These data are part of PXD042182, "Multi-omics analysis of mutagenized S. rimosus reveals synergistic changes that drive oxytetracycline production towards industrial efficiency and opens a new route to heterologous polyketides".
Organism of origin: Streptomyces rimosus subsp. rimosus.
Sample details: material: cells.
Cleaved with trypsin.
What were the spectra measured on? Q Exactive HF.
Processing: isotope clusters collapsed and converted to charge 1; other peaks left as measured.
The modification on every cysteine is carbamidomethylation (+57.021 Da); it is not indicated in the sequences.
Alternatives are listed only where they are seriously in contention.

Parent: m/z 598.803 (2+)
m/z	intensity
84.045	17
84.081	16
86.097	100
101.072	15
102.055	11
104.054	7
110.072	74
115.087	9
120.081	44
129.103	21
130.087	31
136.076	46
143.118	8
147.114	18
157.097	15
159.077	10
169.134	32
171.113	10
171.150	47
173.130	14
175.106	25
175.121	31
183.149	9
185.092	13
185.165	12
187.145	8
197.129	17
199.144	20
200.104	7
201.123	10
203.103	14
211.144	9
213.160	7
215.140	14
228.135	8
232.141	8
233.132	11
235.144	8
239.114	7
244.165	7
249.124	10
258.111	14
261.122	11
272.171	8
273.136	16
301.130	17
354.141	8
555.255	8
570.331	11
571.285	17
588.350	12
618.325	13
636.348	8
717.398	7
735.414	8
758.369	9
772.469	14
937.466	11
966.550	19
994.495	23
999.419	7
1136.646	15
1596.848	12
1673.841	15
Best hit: TTGGYVWDVAK
Conf.: 99%
PTMs: none
Elemental formula: C55H81N13O17
Intensity explained: 23%
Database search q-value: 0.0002
From protein: Uncharacterized protein (SRIMR7_38020, A0ABY3ZCF2)
Measured neutral mass: 1195.591 Da
Stretches of unproven order: G4-Y5, W7-A10
Peak assignments:
84.045	17	unassigned
84.081	16	immonium K-NH3
86.097	100	unassigned
101.072	15	unassigned
102.055	11	unassigned
104.054	7	unassigned
110.072	74	unassigned
115.087	9	unassigned
120.081	44	unassigned
129.103	21	y1-H2O
130.087	31	y1-NH3
136.076	46	immonium Y
143.118	8	unassigned
147.114	18	y1
157.097	15	unassigned
159.077	10	unassigned
169.134	32	unassigned
171.113	10	unassigned
171.150	47	unassigned
173.130	14	unassigned
175.106	25	a2
175.121	31	unassigned
183.149	9	unassigned
185.092	13	b2-H2O
185.165	12	unassigned
187.145	8	unassigned
197.129	17	unassigned
199.144	20	unassigned
200.104	7	unassigned
201.123	10	y2-NH3
203.103	14	b2
211.144	9	unassigned
213.160	7	unassigned
215.140	14	unassigned
228.135	8	unassigned
232.141	8	unassigned
233.132	11	unassigned
235.144	8	unassigned
239.114	7	unassigned
244.165	7	unassigned
249.124	10	unassigned
258.111	14	unassigned
261.122	11	unassigned
272.171	8	unassigned
273.136	16	unassigned
301.130	17	unassigned
354.141	8	unassigned
555.255	8	unassigned
570.331	11	unassigned
571.285	17	unassigned
588.350	12	unassigned
618.325	13	y5
636.348	8	unassigned
717.398	7	y6
735.414	8	unassigned
758.369	9	unassigned
772.469	14	unassigned
937.466	11	y8
966.550	19	unassigned
994.495	23	y9
999.419	7	unassigned
1136.646	15	unassigned
1596.848	12	unassigned
1673.841	15	unassigned